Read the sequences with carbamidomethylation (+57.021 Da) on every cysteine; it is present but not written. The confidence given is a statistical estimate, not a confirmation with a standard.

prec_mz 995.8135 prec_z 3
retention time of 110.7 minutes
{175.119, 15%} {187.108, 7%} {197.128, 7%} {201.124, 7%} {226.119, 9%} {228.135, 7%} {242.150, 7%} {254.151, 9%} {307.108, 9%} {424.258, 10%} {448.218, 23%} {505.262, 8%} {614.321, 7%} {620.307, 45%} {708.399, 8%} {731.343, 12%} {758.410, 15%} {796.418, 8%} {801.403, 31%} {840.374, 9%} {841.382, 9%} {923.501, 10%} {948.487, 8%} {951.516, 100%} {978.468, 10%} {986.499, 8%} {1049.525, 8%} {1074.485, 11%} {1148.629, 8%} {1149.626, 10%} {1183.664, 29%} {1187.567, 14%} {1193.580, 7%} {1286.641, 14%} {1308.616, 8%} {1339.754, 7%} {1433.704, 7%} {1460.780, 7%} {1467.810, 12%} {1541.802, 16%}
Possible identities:
1) VDCEIDKVDLVFLMDGSTSIQPNDFK [90%]
Modifications: only the fixed ones
Calculated mass: 2984.4147 Da
From protein: Collagen alpha-6(VI) chain (COL6A6, A6NMZ7)
Residues: 992-1017
Neutral mass: 2984.419 Da
Fragment ions:
{175.119, 15%}(?) {187.108, 7%}(a2) {197.128, 7%}(?) {201.124, 7%}(?) {226.119, 9%}(?) {228.135, 7%}(?) {242.150, 7%}(?) {254.151, 9%}(?) {307.108, 9%}(?) {424.258, 10%}(?) {448.218, 23%}(?) {505.262, 8%}(?) {614.321, 7%}(?) {620.307, 45%}(y5) {708.399, 8%}(?) {731.343, 12%}(y6-NH3) {758.410, 15%}(?) {796.418, 8%}(?) {801.403, 31%}(?) {840.374, 9%}(?) {841.382, 9%}(?) {923.501, 10%}(?) {948.487, 8%}(y8) {951.516, 100%}(?) {978.468, 10%}(?) {986.499, 8%}(?) {1049.525, 8%}(y9) {1074.485, 11%}(b9) {1148.629, 8%}(?) {1149.626, 10%}(?) {1183.664, 29%}(?) {1187.567, 14%}(b10) {1193.580, 7%}(y11) {1286.641, 14%}(b11) {1308.616, 8%}(y12) {1339.754, 7%}(?) {1433.704, 7%}(b12) {1460.780, 7%}(?) {1467.810, 12%}(?) {1541.802, 16%}(?)

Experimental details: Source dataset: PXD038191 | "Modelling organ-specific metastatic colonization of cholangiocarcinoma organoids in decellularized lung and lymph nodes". Derived from Homo sapiens. Conditions of this sample: material: decellularized lung tissue. Proteins were proteolysed with trypsin. The spectra come from Orbitrap Fusion Lumos, and fragmentation was by HCD.